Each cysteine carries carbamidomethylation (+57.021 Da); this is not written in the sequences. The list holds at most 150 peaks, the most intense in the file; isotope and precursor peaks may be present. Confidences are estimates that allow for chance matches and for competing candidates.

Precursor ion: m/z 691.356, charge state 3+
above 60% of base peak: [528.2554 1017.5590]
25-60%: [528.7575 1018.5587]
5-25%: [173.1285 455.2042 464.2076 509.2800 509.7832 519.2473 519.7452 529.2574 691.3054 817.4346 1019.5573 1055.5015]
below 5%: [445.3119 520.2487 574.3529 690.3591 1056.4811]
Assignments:
ion	m/z
y10	1017.56
b8	1055.50
b8²⁺	528.26
b8-H2O²⁺	519.25
b8-H2O²⁺+i	519.75
b8-H2O²⁺+2i	520.25
b8²⁺+i	528.76
b8²⁺+2i	529.26
y10+i	1018.56
y10+2i	1019.56
Proposed sequence: RISFLYDCLAMAVETGLL
How sure: 0.25

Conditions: This sample is of Homo sapiens origin. The sample: material: depleted plasma; time: baseline; treatment: none (pre-treatment); clinical group: axial spondyloarthritis, responder. Proteins were proteolysed with trypsin. Spectrometer: Q Exactive HF.